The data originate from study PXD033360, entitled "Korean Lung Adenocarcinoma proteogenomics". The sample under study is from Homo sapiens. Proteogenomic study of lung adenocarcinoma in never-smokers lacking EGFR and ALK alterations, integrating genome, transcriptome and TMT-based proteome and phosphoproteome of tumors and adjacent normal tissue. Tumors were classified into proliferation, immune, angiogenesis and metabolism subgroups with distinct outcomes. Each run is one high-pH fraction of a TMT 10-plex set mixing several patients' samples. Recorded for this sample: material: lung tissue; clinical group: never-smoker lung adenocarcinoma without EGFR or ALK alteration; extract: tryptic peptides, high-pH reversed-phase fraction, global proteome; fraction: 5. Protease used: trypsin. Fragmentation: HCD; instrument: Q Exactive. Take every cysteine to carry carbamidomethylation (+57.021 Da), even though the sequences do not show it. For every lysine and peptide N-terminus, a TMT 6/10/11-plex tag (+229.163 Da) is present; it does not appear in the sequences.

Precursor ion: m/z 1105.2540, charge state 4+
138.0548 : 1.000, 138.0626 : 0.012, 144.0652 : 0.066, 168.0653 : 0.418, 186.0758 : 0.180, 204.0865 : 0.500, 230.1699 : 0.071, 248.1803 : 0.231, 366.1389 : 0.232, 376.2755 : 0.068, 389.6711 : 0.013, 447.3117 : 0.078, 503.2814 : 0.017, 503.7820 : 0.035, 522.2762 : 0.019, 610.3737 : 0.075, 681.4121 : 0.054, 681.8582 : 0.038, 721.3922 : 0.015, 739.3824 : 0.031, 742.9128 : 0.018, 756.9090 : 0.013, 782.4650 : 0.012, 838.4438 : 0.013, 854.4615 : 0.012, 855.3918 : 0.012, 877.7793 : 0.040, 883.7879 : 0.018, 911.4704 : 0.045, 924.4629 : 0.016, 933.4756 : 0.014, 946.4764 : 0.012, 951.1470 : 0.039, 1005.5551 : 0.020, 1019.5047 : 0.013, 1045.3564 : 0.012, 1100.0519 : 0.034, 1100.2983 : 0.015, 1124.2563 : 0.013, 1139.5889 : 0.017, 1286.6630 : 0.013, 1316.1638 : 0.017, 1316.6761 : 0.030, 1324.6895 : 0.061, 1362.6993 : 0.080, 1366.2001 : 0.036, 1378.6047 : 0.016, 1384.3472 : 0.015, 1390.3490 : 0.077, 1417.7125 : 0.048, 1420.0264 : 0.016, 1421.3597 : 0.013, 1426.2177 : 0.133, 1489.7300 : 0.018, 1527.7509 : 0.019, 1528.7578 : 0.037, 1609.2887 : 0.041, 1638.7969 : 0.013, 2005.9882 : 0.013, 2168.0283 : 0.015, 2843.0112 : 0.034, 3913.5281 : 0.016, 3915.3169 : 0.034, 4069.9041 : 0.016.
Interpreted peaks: 376.2755 (y1+); 447.3117 (y2+); 610.3737 (y3+); 681.4121 (y4+); 782.4650 (y5+); 1139.5889 (y8+); 1286.6630 (y9+); 522.2762 (b2+); 1005.5551 (b6+); 503.2814 (b6++); 1362.6993 (b9+); 681.8582 (b9++); 138.0548 (HexNAc fragment); 144.0652 (HexNAc fragment); 168.0653 (HexNAc-2H2O); 186.0758 (HexNAc-H2O); 204.0865 (HexNAc); 366.1389 (HexHexNAc); 951.1470 (Y1+++); 1324.6895 (Y0++); 1426.2177 (Y1++); 1527.7509 (Y2++); 230.1699 (intact tag)
ID: YELRVDLEDFENNTAYAK, glycosylated (about 1769 Da of glycan, composition uncertain), taking the precursor as the M+1 isotope peak, 0.90